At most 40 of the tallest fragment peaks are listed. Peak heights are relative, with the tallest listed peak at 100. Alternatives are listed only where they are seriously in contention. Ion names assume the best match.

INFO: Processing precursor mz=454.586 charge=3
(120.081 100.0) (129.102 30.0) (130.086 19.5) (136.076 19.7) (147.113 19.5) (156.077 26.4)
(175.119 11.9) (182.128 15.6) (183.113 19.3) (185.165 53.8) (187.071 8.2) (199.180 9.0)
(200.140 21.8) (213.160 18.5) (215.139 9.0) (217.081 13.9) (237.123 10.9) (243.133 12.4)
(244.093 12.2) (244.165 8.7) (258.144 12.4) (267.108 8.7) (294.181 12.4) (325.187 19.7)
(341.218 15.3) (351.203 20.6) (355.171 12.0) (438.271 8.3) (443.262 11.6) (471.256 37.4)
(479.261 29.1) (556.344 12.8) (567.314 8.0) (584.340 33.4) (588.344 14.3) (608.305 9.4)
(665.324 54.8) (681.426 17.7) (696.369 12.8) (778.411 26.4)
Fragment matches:
y(1) +K 147.113
y(2) +F 294.181
y(3) +G 351.203
y(5) +GA 479.261
y(6) +E 608.305
y(7) +G 665.324
y(8) +I 778.411
b(2) +KE 258.144
b(4) +NV 471.256
b(5) +L 584.340
y(1)-H2O 129.102
y(1)-NH3 130.086
b(5)-NH3 567.314
a(4) 443.262
a(5) 556.344
internal-VL-CO 185.165
internal-GE 187.071
internal-VL 213.160
internal-EN 244.093
immonium F 120.081
Possible identities:
1) KENVLIGEGAGFK, 0.99
Intensity explained: 65%
Bond coverage: 9 of 12
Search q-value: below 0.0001
Taxon: Mus musculus
Observed mass: 1360.736 Da
Specificity: one end was not made by the enzyme

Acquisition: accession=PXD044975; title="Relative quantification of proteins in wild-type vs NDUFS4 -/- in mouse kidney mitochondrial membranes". Species: Mus musculus. Recorded for this sample: material: kidney mitochondrial membranes; genotype: wild type; health: healthy; time: age 4-5 weeks. Enzyme: trypsin. Note that the data were acquired on Q Exactive HF with HCD fragmentation.